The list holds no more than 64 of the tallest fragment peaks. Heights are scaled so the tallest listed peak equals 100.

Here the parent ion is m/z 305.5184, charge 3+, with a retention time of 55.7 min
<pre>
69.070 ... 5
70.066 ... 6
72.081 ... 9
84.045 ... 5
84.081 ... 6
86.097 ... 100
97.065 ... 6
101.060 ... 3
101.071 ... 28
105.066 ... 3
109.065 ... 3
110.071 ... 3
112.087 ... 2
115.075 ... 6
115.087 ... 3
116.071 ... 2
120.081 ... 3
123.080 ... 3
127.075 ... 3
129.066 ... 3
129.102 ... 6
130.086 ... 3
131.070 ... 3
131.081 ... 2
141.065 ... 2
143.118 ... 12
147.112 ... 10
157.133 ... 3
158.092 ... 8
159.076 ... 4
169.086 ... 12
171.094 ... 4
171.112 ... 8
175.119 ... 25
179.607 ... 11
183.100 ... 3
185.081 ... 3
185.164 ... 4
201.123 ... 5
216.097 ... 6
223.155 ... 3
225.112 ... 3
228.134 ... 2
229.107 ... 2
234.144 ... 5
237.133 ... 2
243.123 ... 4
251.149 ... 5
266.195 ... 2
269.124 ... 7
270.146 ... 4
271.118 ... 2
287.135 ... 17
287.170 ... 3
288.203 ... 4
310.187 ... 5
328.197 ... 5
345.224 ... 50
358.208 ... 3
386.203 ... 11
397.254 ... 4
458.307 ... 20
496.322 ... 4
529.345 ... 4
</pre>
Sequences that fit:
#1 ASQVAIGIR (very high, 99%)
PTMs: none
Chemical formula: C39H71N13O12
Error: -1.2 ppm
Backbone bonds with an ion: 7 of 8
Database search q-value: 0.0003
Observed mass: 913.533 Da
Annotated peaks: imm(L/I) at 86.10, y_3 at 345.22, imm(Q) at 101.07, y_1 at 175.12, y_4 at 458.31, b_3 at 287.14, int. VA-CO at 143.12, b_4 at 386.20, imm(V) at 72.08, int. VA at 171.11, y_1-NH3 at 158.09, b_3-H2O at 269.12, int. SQ at 216.10, y_3-NH3 at 328.20, imm(Q-NH3) at 84.05, y_5 at 529.35, y_2 at 288.20, b_2 at 159.08, a_4 at 358.21, a_2 at 131.08, int. QV at 228.13, b_2-H2O at 141.07, imm(R-NH3) at 112.09

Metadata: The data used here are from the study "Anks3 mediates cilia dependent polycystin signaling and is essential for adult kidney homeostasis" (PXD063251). Organism of origin: Mus musculus. The sample: strain: Pkd1 flox/flox; Pax8rtTA; TetOCre; material: primary kidney cell culture; extract: anti-Anks3 immunoprecipitate, 75 kDa gel band. The protease used was trypsin. Data acquired on Q Exactive Plus.